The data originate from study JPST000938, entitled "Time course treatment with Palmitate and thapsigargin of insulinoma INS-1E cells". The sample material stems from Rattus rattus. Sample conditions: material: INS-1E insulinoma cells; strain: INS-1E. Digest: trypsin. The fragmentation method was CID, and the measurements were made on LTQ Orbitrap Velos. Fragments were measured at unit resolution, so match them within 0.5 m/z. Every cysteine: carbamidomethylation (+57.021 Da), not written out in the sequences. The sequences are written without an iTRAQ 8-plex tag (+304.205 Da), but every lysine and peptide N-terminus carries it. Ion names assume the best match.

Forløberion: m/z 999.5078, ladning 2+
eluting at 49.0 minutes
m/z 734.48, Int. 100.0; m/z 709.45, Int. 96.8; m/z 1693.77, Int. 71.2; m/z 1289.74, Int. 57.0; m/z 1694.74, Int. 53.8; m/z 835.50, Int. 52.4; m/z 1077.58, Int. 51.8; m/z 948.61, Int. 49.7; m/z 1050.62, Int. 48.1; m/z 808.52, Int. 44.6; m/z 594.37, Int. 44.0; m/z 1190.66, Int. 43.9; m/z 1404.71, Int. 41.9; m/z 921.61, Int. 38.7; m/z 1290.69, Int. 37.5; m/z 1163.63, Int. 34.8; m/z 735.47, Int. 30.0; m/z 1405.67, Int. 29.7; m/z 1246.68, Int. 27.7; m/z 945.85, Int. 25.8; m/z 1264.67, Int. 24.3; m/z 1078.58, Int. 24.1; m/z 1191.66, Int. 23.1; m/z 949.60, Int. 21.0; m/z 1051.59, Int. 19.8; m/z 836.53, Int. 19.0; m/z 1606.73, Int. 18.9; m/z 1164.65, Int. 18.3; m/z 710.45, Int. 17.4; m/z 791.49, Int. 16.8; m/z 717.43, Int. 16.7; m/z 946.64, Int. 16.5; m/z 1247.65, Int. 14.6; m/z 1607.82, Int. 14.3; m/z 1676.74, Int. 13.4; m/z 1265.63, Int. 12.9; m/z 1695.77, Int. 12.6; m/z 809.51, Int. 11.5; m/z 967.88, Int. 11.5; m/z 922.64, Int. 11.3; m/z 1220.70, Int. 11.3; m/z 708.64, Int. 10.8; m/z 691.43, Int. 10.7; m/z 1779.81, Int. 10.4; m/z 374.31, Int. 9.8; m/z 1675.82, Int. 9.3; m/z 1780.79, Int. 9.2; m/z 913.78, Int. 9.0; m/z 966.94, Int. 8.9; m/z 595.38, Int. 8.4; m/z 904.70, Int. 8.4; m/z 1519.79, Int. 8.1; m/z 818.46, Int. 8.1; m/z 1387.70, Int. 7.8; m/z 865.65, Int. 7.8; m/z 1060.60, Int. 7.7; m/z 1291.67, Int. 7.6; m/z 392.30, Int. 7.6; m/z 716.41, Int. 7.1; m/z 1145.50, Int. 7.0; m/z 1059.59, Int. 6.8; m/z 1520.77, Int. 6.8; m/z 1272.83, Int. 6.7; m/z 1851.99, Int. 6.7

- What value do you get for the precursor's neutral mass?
  1997.001 Da. Working: subtract the proton mass 1.00728 from the m/z, then multiply by 2.

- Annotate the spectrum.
  y6 (734.48), y7 (835.50), y8 (948.61), y9 (1077.58), y10 (1190.66), y11 (1289.74), y12 (1404.71), y13 (1519.79), y14 (1606.73), b1 (392.30), b3 (594.37), b4 (709.45), b5 (808.52), b6 (921.61), b7 (1050.62), b8 (1163.63), b9 (1264.67), y6-18 (716.41), y6-17 (717.43), y7-17 (818.46), y9-18 (1059.59), y9-17 (1060.60), y11-17 (1272.83), y12-17 (1387.70), b4-18 (691.43), b5-17 (791.49), b9-18 (1246.68), b3 iso1 (595.38), b4 iso1 (710.45), y6 iso1 (735.47), b5 iso1 (809.51), y7 iso1 (836.53), b6 iso1 (922.64), y8 iso1 (949.60), b7 iso1 (1051.59), y9 iso1 (1078.58), b8 iso1 (1164.65), y10 iso1 (1191.66), b9-18 iso1 (1247.65), b9 iso1 (1265.63), y11 iso1 (1290.69), y12 iso1 (1405.67), y13 iso1 (1520.77), y14 iso1 (1607.82)

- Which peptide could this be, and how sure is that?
  SSDDVIELTPSNFNR (99%)